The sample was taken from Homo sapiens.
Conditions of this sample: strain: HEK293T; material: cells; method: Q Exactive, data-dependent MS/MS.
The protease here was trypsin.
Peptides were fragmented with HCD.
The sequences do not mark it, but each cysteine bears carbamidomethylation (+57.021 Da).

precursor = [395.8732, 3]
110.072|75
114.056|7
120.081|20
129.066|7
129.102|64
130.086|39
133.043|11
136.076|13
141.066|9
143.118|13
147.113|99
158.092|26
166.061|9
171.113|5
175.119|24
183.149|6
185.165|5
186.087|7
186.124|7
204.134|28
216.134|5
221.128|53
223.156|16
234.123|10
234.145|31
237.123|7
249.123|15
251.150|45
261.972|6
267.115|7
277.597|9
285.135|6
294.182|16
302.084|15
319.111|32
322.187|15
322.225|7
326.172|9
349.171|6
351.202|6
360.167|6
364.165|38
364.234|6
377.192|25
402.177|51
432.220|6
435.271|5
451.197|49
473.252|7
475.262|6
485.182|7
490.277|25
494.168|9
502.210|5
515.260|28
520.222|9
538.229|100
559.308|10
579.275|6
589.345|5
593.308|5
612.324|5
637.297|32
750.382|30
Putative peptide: NALHLVSSCGK
Assignment confidence: 99%
Modified residues: only the fixed ones; Formula: C49H84N16O16S; Calculated mass: 1184.5972 Da; Cleavages seen: 8 of 10; Protein: Inhibitor of Bruton tyrosine kinase (IBTK, Q9P2D0); Protein's organism: Homo sapiens; Measured neutral mass: 1184.598 Da
Identified fragments: y1 +K (147.113); y2 +G (204.134); y3 +C (364.165); y4 +S (451.197); y5 +S (538.229); y6 +V (637.297); y7 +L (750.382); b2 +NA (186.087); y1-H2O (129.102); y1-NH3 (130.086); y2-H2O (186.124); y5-H2O (520.222); a2 (158.092); prec^2+ (593.308); int. LH-CO (223.156); int. LH (251.150); int. ALH (322.187); int. LHL (364.234); int. ALHL (435.271); immonium H (110.072); immonium C(cam) (133.043)